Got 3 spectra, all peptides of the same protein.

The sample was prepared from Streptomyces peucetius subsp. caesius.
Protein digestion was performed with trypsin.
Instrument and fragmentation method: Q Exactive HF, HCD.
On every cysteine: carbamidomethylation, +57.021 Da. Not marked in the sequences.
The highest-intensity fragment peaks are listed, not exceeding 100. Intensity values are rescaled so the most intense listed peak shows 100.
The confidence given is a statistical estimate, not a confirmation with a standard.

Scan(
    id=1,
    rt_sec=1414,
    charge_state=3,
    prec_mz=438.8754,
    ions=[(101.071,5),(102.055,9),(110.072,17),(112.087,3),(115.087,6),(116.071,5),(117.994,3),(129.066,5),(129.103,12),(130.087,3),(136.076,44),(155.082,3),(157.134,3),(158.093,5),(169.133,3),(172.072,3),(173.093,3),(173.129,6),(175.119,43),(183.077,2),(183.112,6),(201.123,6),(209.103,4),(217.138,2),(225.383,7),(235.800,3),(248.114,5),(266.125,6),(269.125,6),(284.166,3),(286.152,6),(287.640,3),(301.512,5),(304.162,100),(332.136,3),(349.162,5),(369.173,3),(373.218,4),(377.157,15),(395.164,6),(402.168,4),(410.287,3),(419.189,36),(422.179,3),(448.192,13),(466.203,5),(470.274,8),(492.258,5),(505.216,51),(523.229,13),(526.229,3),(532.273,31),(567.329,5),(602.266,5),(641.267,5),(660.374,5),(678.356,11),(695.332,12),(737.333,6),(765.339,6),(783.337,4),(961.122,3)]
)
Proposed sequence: EQHAGPYLDER (confident, 99%)
Peak assignments:
Q immonium: 101.071
a1: 102.055
H immonium: 110.072
R-NH3 immonium: 112.087
internal-AG: 129.066
Y immonium: 136.076
internal-GP: 155.082
y1-NH3: 158.093
y1: 175.119
internal-HA: 209.103
internal-QH: 266.125
y2-H2O: 286.152
y2: 304.162
b3-H2O: 377.157
b3: 395.164
y3-NH3: 402.168
y3: 419.189
b4-H2O: 448.192
b4: 466.203
b5-H2O: 505.216
b5: 523.229
y4: 532.273
b6-H2O: 602.266
y5: 695.332
b7-H2O: 765.339
b7: 783.337

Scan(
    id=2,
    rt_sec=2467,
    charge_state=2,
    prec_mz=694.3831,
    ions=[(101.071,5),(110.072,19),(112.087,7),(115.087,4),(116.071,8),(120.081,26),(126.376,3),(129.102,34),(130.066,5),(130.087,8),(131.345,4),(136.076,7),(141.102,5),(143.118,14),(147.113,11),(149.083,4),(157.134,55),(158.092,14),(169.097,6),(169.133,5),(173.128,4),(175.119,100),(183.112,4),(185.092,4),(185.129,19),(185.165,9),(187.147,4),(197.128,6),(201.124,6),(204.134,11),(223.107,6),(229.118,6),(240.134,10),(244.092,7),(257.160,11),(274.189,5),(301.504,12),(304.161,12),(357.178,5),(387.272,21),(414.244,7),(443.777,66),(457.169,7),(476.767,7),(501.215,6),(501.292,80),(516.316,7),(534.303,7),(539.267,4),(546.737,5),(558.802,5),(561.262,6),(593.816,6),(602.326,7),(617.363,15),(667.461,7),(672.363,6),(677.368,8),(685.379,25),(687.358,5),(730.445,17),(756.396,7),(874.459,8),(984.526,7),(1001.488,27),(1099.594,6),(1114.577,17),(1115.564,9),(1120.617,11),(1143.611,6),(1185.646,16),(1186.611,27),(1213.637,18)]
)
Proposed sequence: ALSDDRITELVR (confident, 99%)
Peak assignments:
R-NH3 immonium: 112.087
a2: 157.134
y1-NH3: 158.092
internal-LS-CO: 173.128
y1: 175.119
internal-LS-H2O: 183.112
b2: 185.129
internal-LS: 201.124
y2-NH3: 257.160
y2: 274.189
y3: 387.272
y7++: 443.777
y8++: 501.292
y4: 516.316
y9++: 558.802
y10-NH3++: 593.816
y10++: 602.326
y5: 617.363
precursor-H2O++: 685.379
y6: 730.445
b9: 1001.488
b10: 1114.577
a11: 1185.646
y10-NH3: 1186.611
b11: 1213.637

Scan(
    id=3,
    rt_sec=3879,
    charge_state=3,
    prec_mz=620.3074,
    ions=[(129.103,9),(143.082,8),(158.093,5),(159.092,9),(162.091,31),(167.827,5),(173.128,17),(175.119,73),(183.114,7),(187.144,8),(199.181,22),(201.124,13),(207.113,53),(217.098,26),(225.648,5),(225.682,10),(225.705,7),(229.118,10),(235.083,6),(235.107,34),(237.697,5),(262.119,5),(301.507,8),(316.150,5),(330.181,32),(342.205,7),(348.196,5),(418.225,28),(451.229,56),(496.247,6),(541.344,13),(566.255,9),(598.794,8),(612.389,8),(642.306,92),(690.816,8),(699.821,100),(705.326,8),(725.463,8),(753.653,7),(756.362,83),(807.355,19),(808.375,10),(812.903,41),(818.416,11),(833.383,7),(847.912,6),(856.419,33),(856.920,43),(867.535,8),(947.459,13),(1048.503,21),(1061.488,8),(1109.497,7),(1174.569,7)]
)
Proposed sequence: FSLLDSMTEIRDFER (confident, 99%)
Peak assignments:
y1-NH3: 158.093
internal-SL-CO: 173.128
y1: 175.119
internal-SL-H2O: 183.114
internal-SL: 201.124
a2: 207.113
b2-H2O: 217.098
internal-LD: 229.118
b2: 235.107
internal-LDS: 316.150
b3-H2O: 330.181
internal-LLD: 342.205
b3: 348.196
y6++: 418.225
y3: 451.229
y4: 566.255
y9++: 598.794
y10++: 642.306
y11-H2O++: 690.816
y11++: 699.821
y5-NH3: 705.326
y12++: 756.362
y13++: 812.903
y6-NH3: 818.416
y14-NH3++: 847.912
y14++: 856.419
y14++ M+1: 856.920
y7-NH3: 947.459
y8-NH3: 1048.503

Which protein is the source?
DUF2252 domain-containing protein (OGH68_09000, A0ABY6I3P8).

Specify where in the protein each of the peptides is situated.
EQHAGPYLDER (63-73), ALSDDRITELVR (132-143), FSLLDSMTEIRDFER (190-204).

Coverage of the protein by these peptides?
9% (38 of 441 residues).